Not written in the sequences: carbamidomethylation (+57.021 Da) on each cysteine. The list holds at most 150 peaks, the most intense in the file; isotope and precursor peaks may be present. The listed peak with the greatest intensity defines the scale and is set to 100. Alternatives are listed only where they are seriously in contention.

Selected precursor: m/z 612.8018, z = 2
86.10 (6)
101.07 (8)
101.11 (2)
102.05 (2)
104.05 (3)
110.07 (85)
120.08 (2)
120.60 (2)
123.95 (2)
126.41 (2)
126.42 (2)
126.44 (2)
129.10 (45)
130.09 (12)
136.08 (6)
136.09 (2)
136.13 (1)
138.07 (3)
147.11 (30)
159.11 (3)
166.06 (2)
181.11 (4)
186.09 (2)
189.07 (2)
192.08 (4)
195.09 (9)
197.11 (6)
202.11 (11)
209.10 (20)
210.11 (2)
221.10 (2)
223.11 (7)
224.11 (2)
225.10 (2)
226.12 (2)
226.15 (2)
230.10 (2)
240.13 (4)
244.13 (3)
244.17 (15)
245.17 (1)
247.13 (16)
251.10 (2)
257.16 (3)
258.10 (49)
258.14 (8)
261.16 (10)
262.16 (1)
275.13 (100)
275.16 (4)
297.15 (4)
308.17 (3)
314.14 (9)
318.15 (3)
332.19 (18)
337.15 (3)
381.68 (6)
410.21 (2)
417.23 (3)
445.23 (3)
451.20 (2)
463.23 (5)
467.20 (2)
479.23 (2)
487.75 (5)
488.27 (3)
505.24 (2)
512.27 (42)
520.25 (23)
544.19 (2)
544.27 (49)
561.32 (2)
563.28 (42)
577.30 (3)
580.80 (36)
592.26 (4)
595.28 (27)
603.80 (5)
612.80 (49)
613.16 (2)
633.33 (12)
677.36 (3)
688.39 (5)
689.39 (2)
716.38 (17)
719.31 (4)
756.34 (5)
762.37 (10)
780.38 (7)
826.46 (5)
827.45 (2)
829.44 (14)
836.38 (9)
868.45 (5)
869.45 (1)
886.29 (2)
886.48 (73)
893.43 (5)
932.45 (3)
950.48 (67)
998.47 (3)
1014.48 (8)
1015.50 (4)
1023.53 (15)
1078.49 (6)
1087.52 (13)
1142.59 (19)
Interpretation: HHGIM[Oxidation]IGMGQK (99%)
Modifications: oxidation on M5 | Formula: C51H85N17O14S2 | Error: -1.0 ppm | Backbone bonds with an ion: 8 of 10 | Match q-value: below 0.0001 | Precursor neutral mass: 1223.589 Da
Peak assignments:
86.10: Imm-L/I
101.07: Imm-Q
101.11: Imm-K
104.05: Imm-M
110.07: Imm-H
129.10: y(1)-H2O+
130.09: y(1)-NH3+
147.11: y(1)+
186.09: internal GQ
189.07: internal GM
195.09: internal HG
247.13: a(2)+
257.16: y(2)-H2O+
258.14: y(2)-NH3+
275.13: b(2)+
308.17: internal HGI
314.14: b(3)-H2O+
318.15: internal GIM[Oxidation]
332.19: y(3)+
381.68: b(7)++
417.23: a(4)+
445.23: b(4)+
463.23: y(4)+
512.27: y(10)-CH4SO++
520.25: y(5)+
544.27: y(10)++
580.80: prec-CH4SO++
592.26: b(5)+
603.80: prec-H2O++
612.80: prec++
633.33: y(6)+
762.37: b(7)+
780.38: y(7)+
886.48: y(9)-CH4SO+
893.43: b(8)+
950.48: y(9)+
1078.49: b(10)+
1087.52: y(10)+

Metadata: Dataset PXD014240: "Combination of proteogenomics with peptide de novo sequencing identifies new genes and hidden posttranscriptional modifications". organism=Sordaria macrospora. Experimental condition: strain: R19027 (wild type); genotype: wild type; genome: PRJNA391581; material: mycelium; time: 7 days; medium: BMM liquid medium; method: trypsin digestion, pH 8. The peptides result from digestion with trypsin.